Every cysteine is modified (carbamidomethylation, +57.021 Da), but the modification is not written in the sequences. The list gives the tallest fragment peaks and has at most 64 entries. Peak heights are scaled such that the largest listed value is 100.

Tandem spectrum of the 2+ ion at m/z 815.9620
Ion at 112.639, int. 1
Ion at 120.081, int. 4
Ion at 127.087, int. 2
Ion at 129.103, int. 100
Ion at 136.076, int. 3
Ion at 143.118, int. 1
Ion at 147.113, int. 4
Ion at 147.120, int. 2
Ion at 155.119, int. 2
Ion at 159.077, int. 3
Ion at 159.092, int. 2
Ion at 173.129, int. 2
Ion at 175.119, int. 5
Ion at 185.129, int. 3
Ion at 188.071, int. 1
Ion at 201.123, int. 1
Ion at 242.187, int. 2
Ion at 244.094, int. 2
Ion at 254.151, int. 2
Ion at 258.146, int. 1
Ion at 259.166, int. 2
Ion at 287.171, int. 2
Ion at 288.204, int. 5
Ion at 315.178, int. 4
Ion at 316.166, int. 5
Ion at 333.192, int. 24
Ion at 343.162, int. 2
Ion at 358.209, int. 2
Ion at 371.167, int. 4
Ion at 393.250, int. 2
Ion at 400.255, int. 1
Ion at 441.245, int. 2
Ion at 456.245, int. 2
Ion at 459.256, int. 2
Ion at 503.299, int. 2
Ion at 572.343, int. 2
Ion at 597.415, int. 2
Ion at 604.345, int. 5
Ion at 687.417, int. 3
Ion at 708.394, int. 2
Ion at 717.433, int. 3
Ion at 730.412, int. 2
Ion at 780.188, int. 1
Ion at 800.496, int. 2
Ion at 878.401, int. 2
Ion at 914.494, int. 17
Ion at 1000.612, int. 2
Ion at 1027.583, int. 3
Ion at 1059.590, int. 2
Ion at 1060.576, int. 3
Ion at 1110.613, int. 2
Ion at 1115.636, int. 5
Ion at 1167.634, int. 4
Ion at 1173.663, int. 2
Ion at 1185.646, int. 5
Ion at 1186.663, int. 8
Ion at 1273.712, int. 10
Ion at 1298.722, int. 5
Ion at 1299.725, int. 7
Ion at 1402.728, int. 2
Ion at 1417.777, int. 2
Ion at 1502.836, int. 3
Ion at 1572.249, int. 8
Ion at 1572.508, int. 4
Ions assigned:
mz,ion
159.092,imm(W)
287.171,b3
316.166,y2-NH3
333.192,y2
343.162,int. NEV
358.209,b4
400.255,int. TGIK
441.245,b5-H2O
456.245,int. LNEV
459.256,b5
503.299,y4
572.343,b6
604.345,y5
708.394,y13++
717.433,y6
914.494,b9
1027.583,b10
1059.590,y9
1110.613,b11-H2O
1167.634,b12-H2O
1185.646,b12
1273.712,y11
1298.722,b13
1299.725,b13 iso1
1502.836,y14
Call: KSAATLNEVITGIKW 99%
Bonds covered: 11 of 14
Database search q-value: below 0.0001
Protein match: L-lactate dehydrogenase (G4VQZ5)
Observed mass: 1629.909 Da
Order taken from the database: N7-V9, K14-W15

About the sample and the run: The sample is from Schistosoma mansoni. Conditions of this sample: material: esophageal fragment; time: adult, 45 days after mouse infection. The peptides come from proteins digested with trypsin.